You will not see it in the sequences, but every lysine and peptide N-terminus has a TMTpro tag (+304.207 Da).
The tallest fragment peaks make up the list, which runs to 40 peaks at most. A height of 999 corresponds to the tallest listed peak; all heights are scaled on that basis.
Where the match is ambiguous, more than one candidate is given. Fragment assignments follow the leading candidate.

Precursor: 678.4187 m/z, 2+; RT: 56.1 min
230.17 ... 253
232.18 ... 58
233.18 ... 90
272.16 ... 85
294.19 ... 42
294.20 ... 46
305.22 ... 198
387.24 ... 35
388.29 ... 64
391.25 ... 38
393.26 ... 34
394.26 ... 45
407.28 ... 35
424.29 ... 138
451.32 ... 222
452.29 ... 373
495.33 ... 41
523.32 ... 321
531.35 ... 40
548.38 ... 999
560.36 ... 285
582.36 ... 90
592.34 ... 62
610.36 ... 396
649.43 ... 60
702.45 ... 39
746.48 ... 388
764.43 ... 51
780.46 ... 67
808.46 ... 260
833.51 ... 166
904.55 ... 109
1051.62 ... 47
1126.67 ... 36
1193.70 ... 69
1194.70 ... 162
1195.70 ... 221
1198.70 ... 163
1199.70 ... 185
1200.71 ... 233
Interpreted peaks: 451.32 [y1]; 548.38 [y2]; 649.43 [y3]; 746.48 [y4]; 833.51 [y5]; 904.55 [y6]; 452.29 [b1]; 523.32 [b2]; 610.36 [b3]; 808.46 [b5]; 531.35 [y2-NH3]; 592.34 [b3-H2O]; 424.29 [a1]; 495.33 [a2]; 582.36 [a3]; 780.46 [a5]; 305.22 [cleaved tag]
ID: FASPTPK, 99%
Source protein: E3 ubiquitin-protein ligase MYCBP2 (Mycbp2, Q7TPH6)
Taxon: Mus musculus

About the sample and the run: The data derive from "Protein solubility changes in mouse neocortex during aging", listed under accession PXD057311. The sample was obtained from Mus musculus. The study examines how protein solubility changes in mouse neocortex during aging, profiling the insoluble proteome (insolubilome) as a readout of proteostasis. Neocortex tissue fractions from mice of different ages were labelled with 18-plex TMT, pooled and fractionated, so every run contains all conditions. Neocortex tissue fractions run on short gels, in-gel trypsin digestion, TMT 18-plex labelling, pooling, basic pH reverse phase fractionation, nano C18 LC-MS/MS (90 min gradient) in data-dependent HCD mode on an Orbitrap. Experimental condition: run type: fraction series; material: neocortex; fraction: basic pH fraction 20. The enzyme used for digestion was trypsin. Note that the data were acquired on Orbitrap Exploris 480 with HCD fragmentation.